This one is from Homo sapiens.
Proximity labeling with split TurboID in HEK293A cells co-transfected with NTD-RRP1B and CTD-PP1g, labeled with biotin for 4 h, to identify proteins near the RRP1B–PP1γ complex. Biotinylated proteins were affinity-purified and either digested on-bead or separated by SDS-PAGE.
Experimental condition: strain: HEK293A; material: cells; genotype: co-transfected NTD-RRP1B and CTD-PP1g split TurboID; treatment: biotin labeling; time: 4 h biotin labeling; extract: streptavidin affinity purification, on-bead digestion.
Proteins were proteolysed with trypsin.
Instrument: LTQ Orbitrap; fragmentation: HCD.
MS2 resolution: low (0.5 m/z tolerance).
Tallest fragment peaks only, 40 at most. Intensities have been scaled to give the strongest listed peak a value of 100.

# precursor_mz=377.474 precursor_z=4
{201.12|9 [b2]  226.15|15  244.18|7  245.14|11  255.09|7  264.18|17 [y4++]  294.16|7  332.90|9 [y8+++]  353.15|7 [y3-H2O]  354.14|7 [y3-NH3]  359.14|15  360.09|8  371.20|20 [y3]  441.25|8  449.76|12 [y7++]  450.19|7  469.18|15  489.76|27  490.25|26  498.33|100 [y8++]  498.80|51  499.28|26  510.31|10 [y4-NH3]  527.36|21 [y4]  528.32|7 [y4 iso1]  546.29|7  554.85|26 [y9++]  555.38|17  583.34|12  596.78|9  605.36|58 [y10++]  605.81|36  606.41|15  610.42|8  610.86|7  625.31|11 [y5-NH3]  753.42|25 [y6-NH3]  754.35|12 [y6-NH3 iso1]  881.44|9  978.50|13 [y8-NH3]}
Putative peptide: VTPTLPKQDRPVR
Confidence: 0.99
Other candidates: none close
Matched intensity: 51%; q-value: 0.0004; Source protein: Histone lysine demethylase PHF8 (PHF8, Q9UPP1); Residues: 885-897